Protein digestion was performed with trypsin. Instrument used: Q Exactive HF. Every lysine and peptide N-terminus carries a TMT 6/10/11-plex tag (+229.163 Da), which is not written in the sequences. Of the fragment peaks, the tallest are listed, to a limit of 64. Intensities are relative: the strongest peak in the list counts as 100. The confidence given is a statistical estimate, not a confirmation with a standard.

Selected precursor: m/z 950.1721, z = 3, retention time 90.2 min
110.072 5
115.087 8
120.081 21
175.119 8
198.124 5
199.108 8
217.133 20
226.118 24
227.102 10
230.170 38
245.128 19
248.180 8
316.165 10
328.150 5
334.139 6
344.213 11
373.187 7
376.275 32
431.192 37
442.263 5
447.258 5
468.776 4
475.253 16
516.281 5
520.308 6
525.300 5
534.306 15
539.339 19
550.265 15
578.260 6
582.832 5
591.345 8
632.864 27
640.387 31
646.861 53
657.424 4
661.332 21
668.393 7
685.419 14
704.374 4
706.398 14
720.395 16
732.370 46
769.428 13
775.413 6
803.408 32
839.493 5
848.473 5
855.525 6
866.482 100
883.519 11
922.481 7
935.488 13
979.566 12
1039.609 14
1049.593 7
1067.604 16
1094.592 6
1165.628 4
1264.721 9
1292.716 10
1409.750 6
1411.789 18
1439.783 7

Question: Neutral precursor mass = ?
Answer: The neutral mass is 2847.494 Da, from (m/z − 1.00728) × 3.

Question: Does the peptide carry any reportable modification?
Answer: None.

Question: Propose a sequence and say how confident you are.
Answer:
- VRAEPTPSPQFPFADIPETYK | near certain

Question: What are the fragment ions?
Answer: 120.081 = immonium F; 198.124 = internal-PQ-CO; 199.108 = internal-PT; 217.133 = internal-FP-CO; 226.118 = internal-PQ; 227.102 = internal-EP; 230.170 = intact tag; 245.128 = internal-FP; 316.165 = internal-PFA; 328.150 = internal-EPT; 334.139 = internal-FAD; 373.187 = internal-PQF; 376.275 = y1; 431.192 = internal-PFAD; 442.263 = b6^2+; 525.300 = b8-H2O^2+; 534.306 = b8^2+; 539.339 = y2; 582.832 = b9^2+; 640.387 = y3; 646.861 = b10^2+; 657.424 = a4; 668.393 = b4-NH3; 685.419 = b4; 720.395 = b11^2+; 769.428 = y4; 848.473 = y5-H2O; 855.525 = a6; 866.482 = y5; 883.519 = b6; 935.488 = b15^2+; 979.566 = y6; 1039.609 = a8; 1049.593 = b8-H2O; 1067.604 = b8; 1094.592 = y7; 1165.628 = y8; 1264.721 = a10; 1292.716 = b10; 1409.750 = y10; 1411.789 = a11; 1439.783 = b11

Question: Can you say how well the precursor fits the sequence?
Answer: Theory gives m/z 950.1810; the error is then -9.4 ppm.